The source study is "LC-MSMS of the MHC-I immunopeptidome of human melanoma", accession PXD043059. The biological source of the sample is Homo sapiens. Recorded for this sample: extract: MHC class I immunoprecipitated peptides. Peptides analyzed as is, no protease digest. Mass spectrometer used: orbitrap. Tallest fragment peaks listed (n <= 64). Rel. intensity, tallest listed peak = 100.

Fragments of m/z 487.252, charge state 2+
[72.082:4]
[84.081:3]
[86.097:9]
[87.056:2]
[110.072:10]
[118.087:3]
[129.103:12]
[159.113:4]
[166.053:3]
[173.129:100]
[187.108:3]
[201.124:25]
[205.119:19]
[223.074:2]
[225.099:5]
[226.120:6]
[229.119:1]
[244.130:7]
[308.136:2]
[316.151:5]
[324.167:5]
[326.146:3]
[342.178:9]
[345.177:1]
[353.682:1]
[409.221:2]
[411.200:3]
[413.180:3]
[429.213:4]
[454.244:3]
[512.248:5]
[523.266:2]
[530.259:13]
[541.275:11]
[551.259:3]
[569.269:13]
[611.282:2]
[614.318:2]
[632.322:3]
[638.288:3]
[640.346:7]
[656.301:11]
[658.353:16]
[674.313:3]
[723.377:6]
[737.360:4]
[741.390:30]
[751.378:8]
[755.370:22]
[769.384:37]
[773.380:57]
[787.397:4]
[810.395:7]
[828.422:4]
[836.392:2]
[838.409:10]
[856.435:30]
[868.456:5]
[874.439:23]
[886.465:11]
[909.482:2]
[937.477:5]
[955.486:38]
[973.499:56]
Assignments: y1 118.087, y2 205.119, y3 342.178, y4 429.213, y5 530.259, y6 658.353, y7 773.380, y8 886.465, b2 201.124, b3 316.151, b6 632.322, b7 769.384, y2-H2O 187.108, y3-H2O 324.167, y4-H2O 411.200, y5-H2O 512.248, y6-H2O 640.346, y7-H2O 755.370, y8-H2O 868.456, b6-H2O 614.318, b7-H2O 751.378, b8-H2O 838.409, a2 173.129, a7 741.390, precursor 973.499, internal SH 225.099, internal LD 229.119, internal DK 244.130, internal TSH-H2O 308.136, internal TSH 326.146, internal DKT 345.177, internal TSHS 413.180, internal KTSH 454.244, V immonium 72.082, K-NH3 immonium 84.081, L/I immonium 86.097, H immonium 110.072
Interpretation: SLDKTSHSV
Est. probability: 99%
Chemical formula: C40H68N12O16
Calculated mass: 972.4876 Da
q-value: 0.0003
Source protein: General transcription factor 3C polypeptide 1 (GTF3C1, Q12789)
Position in protein: 1308-1316